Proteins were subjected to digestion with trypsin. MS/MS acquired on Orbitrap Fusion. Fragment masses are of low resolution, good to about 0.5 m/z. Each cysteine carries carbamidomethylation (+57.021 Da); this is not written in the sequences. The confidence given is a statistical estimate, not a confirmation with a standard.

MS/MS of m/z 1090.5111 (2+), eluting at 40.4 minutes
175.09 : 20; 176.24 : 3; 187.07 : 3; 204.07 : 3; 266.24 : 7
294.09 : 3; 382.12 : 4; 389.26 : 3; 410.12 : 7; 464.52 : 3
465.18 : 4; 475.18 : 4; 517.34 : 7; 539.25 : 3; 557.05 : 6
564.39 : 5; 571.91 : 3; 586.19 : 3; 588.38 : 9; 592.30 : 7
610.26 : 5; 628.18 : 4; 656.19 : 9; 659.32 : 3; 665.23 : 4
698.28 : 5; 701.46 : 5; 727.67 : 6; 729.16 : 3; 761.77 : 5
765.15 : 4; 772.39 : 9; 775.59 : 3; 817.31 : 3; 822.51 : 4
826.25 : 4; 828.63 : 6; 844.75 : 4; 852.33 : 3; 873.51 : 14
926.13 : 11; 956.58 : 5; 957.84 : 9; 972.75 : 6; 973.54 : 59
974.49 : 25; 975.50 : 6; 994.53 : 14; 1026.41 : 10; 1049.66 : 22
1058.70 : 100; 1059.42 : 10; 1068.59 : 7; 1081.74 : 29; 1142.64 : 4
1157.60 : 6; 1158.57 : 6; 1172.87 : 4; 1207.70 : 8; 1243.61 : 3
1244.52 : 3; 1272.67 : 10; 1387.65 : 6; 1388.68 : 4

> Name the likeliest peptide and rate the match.
- AGHGSM[Oxidation]VHDDNAVTAIAGAVDR (confidence 99%)

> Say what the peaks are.
1081.74 is p-H2O++; 175.09 is y1; 873.51 is y9; 994.53 is b21-H2O++; 1026.41 is y20++ or y11-NH3; 1272.67 is y13; 588.38 is y6; 957.84 is y19++; 772.39 is y8; 656.19 is b7; 266.24 is b3; 410.12 is b5; 517.34 is y5; 1387.65 is y14; 557.05 is b6; 972.75 is y10; 1157.60 is y12; 701.46 is y7; 1388.68 is y14 isotope; 382.12 is a5; 539.25 is b6-H2O; 389.26 is y3